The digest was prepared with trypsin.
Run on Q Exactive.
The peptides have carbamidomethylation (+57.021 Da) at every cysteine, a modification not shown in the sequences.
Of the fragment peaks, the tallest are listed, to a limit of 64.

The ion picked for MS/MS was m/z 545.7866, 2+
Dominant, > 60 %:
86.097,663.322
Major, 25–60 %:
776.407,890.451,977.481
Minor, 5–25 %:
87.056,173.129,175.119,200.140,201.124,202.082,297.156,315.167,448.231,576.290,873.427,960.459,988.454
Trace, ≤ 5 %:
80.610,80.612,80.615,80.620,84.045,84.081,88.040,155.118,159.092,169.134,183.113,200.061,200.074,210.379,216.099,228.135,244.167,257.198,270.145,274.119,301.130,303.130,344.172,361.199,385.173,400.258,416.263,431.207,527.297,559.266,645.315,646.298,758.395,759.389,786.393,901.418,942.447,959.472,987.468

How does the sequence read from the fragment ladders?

Given a precursor m/z of 545.7866 and a charge of 2+, the neutral mass equals 1089.559 Da.

Reading the y ions from the C-terminus, with water plus a proton (19.018) as the start:
y1 175.119: +156.101 = R
y2 361.199: +186.080 = W
y3 448.231: +87.032 = S
y4 576.290: +128.059 = Q
y5 663.322: +87.032 = S
y6 776.407: +113.085 = L/I
y7 890.451: +114.044 = N
y8 977.481: +87.030 = S
Mass difference, last y ion to MH+: 113.08 = L/I

The b ions, taken from the N-terminus, build up from a proton (1.007):
b2 201.124: +200.117 = perhaps L/I + S, or T + V (order unknown)
b3 315.167: +114.043 = N

The peptide matched here is ISNISQSWR; its mass is calculated as 1089.557 Da. Caveat: nothing in these steps tells L from I.

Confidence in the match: confident
Assigned peaks: immonium Q-NH3 (84.045) | immonium L/I (86.097) | immonium N (87.056) | immonium W (159.092) | a2 (173.129) | y1 (175.119) | b2-H2O (183.113) | internal NI-CO (200.140) | b2 (201.124) | internal SN (202.082) | internal SQ (216.099) | internal NI (228.135) | internal SW (274.119) | b3-H2O (297.156) | internal SQS (303.130) | b3 (315.167) | y2-NH3 (344.172) | y2 (361.199) | y3-NH3 (431.207) | y3 (448.231) | y4-NH3 (559.266) | y4 (576.290) | y5-H2O (645.315) | y5-NH3 (646.298) | y5 (663.322) | y6-H2O (758.395) | y6 (776.407) | y7-NH3 (873.427) | y7 (890.451) | y8-H2O (959.472) | y8-NH3 (960.459) | y8 (977.481)